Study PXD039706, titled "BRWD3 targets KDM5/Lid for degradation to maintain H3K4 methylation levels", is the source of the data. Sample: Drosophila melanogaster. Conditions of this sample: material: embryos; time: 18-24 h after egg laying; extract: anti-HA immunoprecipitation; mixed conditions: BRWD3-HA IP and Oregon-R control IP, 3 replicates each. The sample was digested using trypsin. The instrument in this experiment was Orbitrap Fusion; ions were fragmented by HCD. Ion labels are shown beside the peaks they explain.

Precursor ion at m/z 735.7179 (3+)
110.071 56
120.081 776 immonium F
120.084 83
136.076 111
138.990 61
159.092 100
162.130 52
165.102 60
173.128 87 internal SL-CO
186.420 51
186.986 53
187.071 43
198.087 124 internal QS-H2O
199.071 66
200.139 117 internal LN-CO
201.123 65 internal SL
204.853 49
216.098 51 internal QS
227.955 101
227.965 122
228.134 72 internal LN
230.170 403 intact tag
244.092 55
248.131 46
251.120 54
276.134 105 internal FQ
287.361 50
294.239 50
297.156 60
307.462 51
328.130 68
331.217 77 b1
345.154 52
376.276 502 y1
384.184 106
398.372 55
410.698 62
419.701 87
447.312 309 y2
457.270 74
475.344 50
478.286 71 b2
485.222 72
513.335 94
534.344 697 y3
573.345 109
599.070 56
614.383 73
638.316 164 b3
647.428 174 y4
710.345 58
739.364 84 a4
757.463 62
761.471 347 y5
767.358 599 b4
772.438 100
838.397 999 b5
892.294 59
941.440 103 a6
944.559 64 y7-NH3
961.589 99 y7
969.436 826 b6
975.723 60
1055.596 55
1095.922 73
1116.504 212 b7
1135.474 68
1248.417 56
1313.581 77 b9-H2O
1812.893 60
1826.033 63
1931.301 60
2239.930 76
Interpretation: [+229.1629]-TFC[+57.0215]EAMFQSLNLSAK[+229.1629] (0.99)
Mods: a TMT 6/10/11-plex tag on the N-terminus, carbamidomethylation on C3 and a TMT 6/10/11-plex tag on K15 | Calculated mass: 2204.1375 Da | Precursor mass error: -2.6 ppm | Intensity explained: 69% | Backbone bonds with an ion: 13 of 14 | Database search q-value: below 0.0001 | From protein: Myosin heavy chain 95F (jar, Q01989) | Position in protein: 728-742 | Protein's organism: Drosophila melanogaster | Observed mass: 2204.132 Da